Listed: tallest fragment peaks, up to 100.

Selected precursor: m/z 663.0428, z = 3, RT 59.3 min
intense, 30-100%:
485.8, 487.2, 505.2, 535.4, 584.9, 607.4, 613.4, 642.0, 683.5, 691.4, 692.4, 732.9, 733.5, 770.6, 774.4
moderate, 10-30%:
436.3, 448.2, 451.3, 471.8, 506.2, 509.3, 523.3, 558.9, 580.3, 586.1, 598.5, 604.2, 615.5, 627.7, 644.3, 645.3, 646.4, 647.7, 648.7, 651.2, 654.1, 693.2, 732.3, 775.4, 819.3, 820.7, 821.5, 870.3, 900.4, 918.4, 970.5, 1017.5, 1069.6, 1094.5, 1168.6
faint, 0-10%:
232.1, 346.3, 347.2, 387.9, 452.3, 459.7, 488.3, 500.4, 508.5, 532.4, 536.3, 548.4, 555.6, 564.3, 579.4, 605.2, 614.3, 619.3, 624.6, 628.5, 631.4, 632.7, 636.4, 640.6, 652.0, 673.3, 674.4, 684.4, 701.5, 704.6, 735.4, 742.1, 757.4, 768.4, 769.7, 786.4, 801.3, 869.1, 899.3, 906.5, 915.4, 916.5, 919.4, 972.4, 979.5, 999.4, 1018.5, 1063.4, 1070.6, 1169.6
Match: [TMTpro]-VLEQPVVVQSVGTDGR - secure
PTMs: a TMTpro tag on the N-terminus
Formula: C80[13C]7H148N22[15N]2O28
Cleavages seen: 11 of 15
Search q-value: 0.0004
Species: Homo sapiens
Residues whose order the peaks leave open: V1-Q4, G15-R16
Explained peaks:
- 535.4: b(7)++
- 584.9: b(8)++
- 732.9: b(11)-H2O++
- 505.2: y(5)
- 692.4: b(10)++
- 485.8: b(6)++
- 774.4: b(4)
- 770.6: b(12)++
- 683.5: b(10)-H2O++
- 607.4: y(12)++
- 691.4: y(7)
- 487.2: y(5)-H2O
- 604.2: y(6)
- 819.3: y(8)
- 448.2: y(4)
- 918.4: y(9)
- 509.3: y(10)++
- 1069.6: b(7)
- 970.5: b(6)
- 506.2: y(5) iso1
- 1017.5: y(10)
- 558.9: y(11)++
- 775.4: b(4) iso1
- 673.3: y(7)-H2O
- 459.7: y(9)++
- 919.4: y(9) iso1
- 232.1: y(2)
- 605.2: y(6) iso1
- 742.1: b(11)++
- 347.2: y(3)
- 1018.5: y(10) iso1
- 1070.6: b(7) iso1
- 757.4: b(4)-NH3
- 488.3: y(5)-H2O iso1
- 346.3: y(7)++

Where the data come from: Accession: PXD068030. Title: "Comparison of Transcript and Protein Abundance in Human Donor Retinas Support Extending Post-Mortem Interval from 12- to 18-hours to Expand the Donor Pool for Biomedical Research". Taxon: Homo sapiens. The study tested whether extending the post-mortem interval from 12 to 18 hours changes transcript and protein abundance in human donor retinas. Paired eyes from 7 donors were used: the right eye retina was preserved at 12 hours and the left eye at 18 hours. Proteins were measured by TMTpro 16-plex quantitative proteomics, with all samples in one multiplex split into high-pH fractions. The sample: material: retina (macular punch inferior to fovea); mixed in multiplex: post-mortem interval 12 h and 18 h, 7 donors; fraction: high pH fraction 22% acetonitrile. The peptides result from digestion with trypsin. Fragmentation by CID; spectra measured on Orbitrap Eclipse. MS2 resolution: low (0.5 m/z tolerance).